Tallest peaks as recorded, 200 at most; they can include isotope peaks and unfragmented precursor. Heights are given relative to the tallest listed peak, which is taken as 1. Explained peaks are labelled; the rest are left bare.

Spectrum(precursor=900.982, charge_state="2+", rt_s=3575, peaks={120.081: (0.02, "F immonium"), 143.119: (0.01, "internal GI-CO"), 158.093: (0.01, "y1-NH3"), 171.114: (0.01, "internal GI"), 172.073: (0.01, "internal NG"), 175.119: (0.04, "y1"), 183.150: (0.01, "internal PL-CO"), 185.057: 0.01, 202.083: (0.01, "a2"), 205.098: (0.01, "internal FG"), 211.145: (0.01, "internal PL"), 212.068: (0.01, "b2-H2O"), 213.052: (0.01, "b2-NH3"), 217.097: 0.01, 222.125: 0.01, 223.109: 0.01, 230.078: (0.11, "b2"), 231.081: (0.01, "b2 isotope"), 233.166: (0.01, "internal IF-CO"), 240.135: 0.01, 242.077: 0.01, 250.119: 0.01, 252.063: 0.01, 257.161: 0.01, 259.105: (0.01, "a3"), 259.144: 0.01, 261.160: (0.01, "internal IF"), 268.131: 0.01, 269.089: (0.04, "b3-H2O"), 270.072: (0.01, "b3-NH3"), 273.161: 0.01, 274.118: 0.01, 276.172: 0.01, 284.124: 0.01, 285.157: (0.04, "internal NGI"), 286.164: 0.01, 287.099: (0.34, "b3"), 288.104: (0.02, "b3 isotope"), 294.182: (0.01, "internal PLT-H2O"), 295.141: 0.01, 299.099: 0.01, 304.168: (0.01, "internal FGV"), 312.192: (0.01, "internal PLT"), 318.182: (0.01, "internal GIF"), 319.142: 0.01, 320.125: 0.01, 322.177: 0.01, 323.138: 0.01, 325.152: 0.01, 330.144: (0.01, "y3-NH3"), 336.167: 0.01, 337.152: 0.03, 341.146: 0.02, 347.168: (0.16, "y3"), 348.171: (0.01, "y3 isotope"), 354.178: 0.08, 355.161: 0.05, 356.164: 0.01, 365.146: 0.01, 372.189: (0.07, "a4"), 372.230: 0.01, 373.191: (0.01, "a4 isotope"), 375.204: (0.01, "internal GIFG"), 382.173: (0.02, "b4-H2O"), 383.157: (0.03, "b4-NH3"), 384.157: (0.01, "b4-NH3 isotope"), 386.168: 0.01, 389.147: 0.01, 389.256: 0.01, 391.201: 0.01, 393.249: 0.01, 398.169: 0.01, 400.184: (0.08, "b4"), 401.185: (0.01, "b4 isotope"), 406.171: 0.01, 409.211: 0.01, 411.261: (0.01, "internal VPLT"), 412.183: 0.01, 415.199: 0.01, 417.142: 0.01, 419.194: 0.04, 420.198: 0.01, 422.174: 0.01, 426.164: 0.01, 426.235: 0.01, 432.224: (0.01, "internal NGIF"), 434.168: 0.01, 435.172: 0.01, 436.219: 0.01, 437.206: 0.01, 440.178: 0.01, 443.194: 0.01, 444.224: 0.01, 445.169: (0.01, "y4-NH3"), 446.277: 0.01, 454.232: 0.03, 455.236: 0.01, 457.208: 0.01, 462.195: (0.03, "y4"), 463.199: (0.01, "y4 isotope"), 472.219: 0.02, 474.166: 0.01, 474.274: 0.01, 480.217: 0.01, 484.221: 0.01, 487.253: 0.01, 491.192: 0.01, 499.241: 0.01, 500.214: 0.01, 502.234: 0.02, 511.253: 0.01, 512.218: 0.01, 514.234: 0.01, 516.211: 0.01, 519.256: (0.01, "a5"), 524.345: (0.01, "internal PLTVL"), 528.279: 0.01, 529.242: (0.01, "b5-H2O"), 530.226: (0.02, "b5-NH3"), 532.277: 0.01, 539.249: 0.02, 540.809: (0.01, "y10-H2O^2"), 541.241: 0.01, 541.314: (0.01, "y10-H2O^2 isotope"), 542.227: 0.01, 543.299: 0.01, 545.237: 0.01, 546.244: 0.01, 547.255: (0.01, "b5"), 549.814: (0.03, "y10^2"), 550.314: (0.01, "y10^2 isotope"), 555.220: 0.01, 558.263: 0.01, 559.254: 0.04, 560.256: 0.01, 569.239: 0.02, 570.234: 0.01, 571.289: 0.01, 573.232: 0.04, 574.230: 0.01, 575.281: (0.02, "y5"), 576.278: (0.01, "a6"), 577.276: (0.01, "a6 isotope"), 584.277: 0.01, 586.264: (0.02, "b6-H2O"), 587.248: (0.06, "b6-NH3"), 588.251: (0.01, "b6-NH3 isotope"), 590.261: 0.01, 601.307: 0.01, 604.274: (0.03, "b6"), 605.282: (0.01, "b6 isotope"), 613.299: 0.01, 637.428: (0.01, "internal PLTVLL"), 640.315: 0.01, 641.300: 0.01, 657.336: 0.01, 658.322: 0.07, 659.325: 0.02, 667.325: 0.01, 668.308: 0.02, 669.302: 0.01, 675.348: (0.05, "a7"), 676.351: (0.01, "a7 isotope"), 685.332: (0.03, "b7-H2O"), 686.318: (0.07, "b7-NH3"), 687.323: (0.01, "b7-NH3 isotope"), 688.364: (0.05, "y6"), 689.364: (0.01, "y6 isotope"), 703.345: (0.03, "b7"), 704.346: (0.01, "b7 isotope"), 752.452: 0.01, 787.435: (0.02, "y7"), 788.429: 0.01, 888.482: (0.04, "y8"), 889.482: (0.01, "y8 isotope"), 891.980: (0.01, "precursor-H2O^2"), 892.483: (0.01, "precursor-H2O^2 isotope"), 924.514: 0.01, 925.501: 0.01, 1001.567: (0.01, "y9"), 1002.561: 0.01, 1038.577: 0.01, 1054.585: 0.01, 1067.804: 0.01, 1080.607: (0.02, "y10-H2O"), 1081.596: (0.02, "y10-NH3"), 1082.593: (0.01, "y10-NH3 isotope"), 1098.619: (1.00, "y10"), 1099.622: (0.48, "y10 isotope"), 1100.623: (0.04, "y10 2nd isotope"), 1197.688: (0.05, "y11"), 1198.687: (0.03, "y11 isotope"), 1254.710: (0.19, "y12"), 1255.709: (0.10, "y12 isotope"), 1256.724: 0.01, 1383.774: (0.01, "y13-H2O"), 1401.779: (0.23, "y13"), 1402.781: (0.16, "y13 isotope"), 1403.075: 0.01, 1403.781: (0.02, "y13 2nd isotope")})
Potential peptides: {"DNGIFGVPLTVLLDGDR": 0.99}
Mods: none | Formula: C80H129N21O26 | Monoisotopic mass: 1799.9418 Da | Share of listed intensity explained: 81% | Backbone bonds with an ion: 14 of 16 | From protein: Rho GTPase-activating protein 28 (ARHGAP28, Q9P2N2) | Location: 374-390 | Residues the ladder does not order: D1-N2, G15-D16

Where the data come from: This sample is of Homo sapiens origin. enzyme=trypsin. Precursors were fragmented using HCD.